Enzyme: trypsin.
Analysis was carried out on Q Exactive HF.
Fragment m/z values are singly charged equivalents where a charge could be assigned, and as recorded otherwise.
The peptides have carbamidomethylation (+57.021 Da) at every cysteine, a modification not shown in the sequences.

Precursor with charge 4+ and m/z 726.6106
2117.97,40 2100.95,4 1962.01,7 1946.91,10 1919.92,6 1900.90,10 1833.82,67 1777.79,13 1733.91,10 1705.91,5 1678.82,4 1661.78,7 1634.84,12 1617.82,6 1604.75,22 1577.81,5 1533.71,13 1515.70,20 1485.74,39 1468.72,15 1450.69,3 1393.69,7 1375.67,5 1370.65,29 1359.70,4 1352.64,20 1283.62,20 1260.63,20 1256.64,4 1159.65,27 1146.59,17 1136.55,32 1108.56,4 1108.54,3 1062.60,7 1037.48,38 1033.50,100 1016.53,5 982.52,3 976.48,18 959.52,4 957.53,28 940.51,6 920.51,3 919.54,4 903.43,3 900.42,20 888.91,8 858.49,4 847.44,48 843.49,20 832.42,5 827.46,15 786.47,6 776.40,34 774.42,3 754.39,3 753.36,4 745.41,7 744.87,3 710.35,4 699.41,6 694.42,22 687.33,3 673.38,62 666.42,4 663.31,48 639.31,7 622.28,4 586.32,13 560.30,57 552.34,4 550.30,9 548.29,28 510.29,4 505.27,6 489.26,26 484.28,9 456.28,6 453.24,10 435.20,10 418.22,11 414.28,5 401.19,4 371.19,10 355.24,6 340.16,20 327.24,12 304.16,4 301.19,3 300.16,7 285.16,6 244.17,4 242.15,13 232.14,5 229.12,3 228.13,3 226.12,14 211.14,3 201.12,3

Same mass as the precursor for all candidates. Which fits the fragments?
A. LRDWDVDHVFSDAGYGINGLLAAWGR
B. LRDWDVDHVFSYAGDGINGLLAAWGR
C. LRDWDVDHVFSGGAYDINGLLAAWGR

Option B, LRDWDVDHVFSYAGDGINGLLAAWGR. The matched b and y ions number 17 for A, 20 for B and 16 for C.

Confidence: 99%
Marked peaks: {"internal IN": 228.13, "y2": 232.14, "internal GIN": 285.16, "internal GLLA": 355.24, "y3-NH3": 401.19, "y3": 418.22, "y4": 489.26, "y5": 560.30, "y6": 673.38, "y7": 786.47, "y8": 843.49, "b15^2+": 888.91, "b7": 900.42, "y9": 957.53, "b8": 1037.48, "a9": 1108.56, "b9": 1136.55, "b10": 1283.62, "b11-H2O": 1352.64, "b11": 1370.65, "b12-H2O": 1515.70, "b12": 1533.71, "b13": 1604.75, "b14": 1661.78, "b16": 1833.82, "b17": 1946.91, "b19-NH3": 2100.95, "b19": 2117.97}